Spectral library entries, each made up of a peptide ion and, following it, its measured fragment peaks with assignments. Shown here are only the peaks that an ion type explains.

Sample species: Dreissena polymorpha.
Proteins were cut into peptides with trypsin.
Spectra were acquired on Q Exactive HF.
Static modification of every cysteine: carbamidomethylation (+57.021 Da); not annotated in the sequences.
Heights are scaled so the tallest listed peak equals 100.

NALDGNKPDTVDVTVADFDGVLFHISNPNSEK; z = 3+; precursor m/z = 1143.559
	299.171  38 (b3)
	363.186  22 (y3)
	398.220  20 (int LFH)
	513.255  23 (y9++)
	528.232  26 (int PDTVD)
	574.284  100 (y5)
	585.268  26 (b6)
	620.794  32 (b12++)
	627.293  11 (int PDTVDV)
	688.322  29 (y6)
	711.852  26 (b14-H2O++)
	712.351  45 (b14-NH3++)
	721.362  30 (y13++)
	775.357  99 (y7)
	888.443  70 (y8)
	1008.491  21 (b10-H2O)
	1025.503  91 (y9)
	1108.544  22 (b11-NH3)
	1125.543  25 (b11)
	1155.539  11 (y10-NH3)
	1172.568  67 (y10)
	1240.588  47 (b12)
	1285.666  57 (y11)
	1327.643  10 (b25++)
	1339.648  30 (b13)
	1358.664  22 (y25++)
	1422.697  10 (y26++)
	1423.709  32 (y13-H2O)
	1440.690  19 (b14)
	1441.741  54 (y13)
	1539.745  18 (b15)
	1540.749  23 (b15 isotope)
	1556.758  39 (y14)
	1703.830  24 (y15)
	1725.804  19 (b17)
	1818.861  32 (y16)
	1889.933  33 (y17)
	1987.909  10 (b19)
Est. probability: 99%

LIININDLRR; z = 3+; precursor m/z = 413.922
	86.097  100 (imm(L/I))
	112.087  6 (imm(R-NH3))
	158.093  2 (y1-NH3)
	175.119  20 (y1)
	199.180  39 (a2)
	200.140  7 (int IN-CO)
	222.656  15 (y3++)
	227.176  9 (b2)
	228.135  14 (int IN)
	341.218  2 (int IIN)
	393.734  5 (y6++)
	427.276  2 (y3-NH3)
	442.241  7 (y7-NH3++)
	444.302  5 (y3)
	450.754  16 (y7++)
	507.296  33 (y8++)
	563.837  3 (y9++)
	656.348  6 (y5-NH3)
	769.433  3 (y6-NH3)
	883.482  5 (y7-NH3)
Est. probability: 99%

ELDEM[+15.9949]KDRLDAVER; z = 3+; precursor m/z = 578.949
	158.093  12 (y1-NH3)
	175.119  81 (y1)
	215.139  97 (a2)
	225.123  26 (b2-H2O)
	304.163  10 (y2)
	340.152  20 (b3-H2O)
	429.742  43 (y7++)
	474.268  63 (y4)
	487.256  34 (y8++)
	551.305  38 (y9++)
	572.948  5 (parent-H2O+++)
	589.290  15 (y5)
	592.823  62 (y10-CH4SO++)
	624.825  13 (y10++)
	657.345  46 (y11-CH4SO++)
	680.329  5 (y11-H2O++)
	684.368  5 (y6-H2O)
	689.340  5 (y11++)
	702.376  12 (y6)
	714.858  100 (y12-CH4SO++)
	746.855  24 (y12++)
Est. probability: 99%

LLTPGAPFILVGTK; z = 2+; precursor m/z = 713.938
	120.081  72 (imm(F))
	127.087  14 (int PG-CO)
	129.066  8 (int GA)
	129.102  31 (y1-H2O)
	130.086  8 (y1-NH3)
	147.113  15 (y1)
	155.081  47 (int PG)
	169.097  7 (int AP)
	171.112  12 (int TP-CO)
	181.096  9 (int TP-H2O)
	199.108  12 (int TP)
	199.180  100 (a2)
	215.138  16 (int LT)
	226.119  54 (int PGA)
	227.175  92 (b2)
	238.118  15 (int TPG-H2O)
	245.129  15 (int PF)
	256.129  12 (int TPG)
	305.183  20 (y3)
	327.165  13 (int TPGA)
	328.223  17 (b3)
	358.212  21 (int PFI)
	404.251  20 (y4)
	437.774  20 (y8++)
	471.298  22 (int PFIL)
	517.336  26 (y5)
	550.329  36 (y11++)
	570.368  13 (int PFILV)
	583.322  17 (int PGAPFI)
	630.417  12 (y6)
	777.488  13 (y7)
	874.540  97 (y8)
	945.578  19 (y9)
	1002.601  44 (y10)
	1099.650  58 (y11)
	1200.694  8 (y12)
Est. probability: 99%

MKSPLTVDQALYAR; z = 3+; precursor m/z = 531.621
	136.076  66 (imm(Y))
	157.096  12 (int SP-CO)
	158.093  17 (y1-NH3)
	173.128  50 (int TV-CO)
	175.119  79 (y1)
	183.149  20 (int PL-CO)
	185.092  13 (int SP)
	201.123  21 (int TV)
	211.144  19 (int PL)
	215.138  16 (int LT)
	229.129  19 (y2-NH3)
	235.107  15 (int YA)
	244.093  28 (int DQ)
	246.157  27 (y2)
	260.142  17 (b2)
	294.180  7 (int PLT-H2O)
	312.191  13 (int PLT)
	315.129  18 (int DQA)
	347.173  12 (b3)
	392.191  20 (y3-NH3)
	399.226  8 (int SPLT)
	409.218  90 (y3)
	522.303  100 (y4)
	526.286  7 (int PLTVD)
	593.341  94 (y5)
	640.348  16 (b6-H2O)
	658.359  20 (b6)
	704.377  40 (y6-NH3)
	721.402  59 (y6)
	836.425  67 (y7)
	872.459  8 (b8)
	935.500  8 (y8)
Est. probability: 99%

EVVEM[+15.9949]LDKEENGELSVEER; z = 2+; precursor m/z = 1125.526
	175.118  46 (y1)
	201.123  39 (a2)
	211.109  7 (b2-H2O)
	229.118  63 (b2)
	277.085  7 (int EM[+15.9949])
	304.162  47 (y2)
	310.175  11 (b3-H2O)
	328.187  14 (b3)
	376.152  23 (int VEM[+15.9949])
	433.204  23 (y3)
	439.218  9 (b4-H2O)
	457.230  12 (b4)
	532.270  8 (y4)
	604.267  11 (b5)
	619.306  38 (y5)
	709.847  9 (y12++)
	732.390  27 (y6)
	897.401  11 (y15++)
	918.452  63 (y8)
	961.941  8 (y16++)
	979.464  13 (y17-CH4SO++)
	1011.472  9 (y17++)
	1032.494  45 (y9)
	1093.528  100 (parent-CH4SO++)
	1116.510  23 (parent-H2O++)
	1117.025  30 (parent-NH3++)
	1161.538  60 (y10)
	1272.554  10 (y11-H2O)
	1290.578  53 (y11)
	1418.674  54 (y12)
	1533.697  52 (y13)
	1646.796  29 (y14)
Est. probability: 99%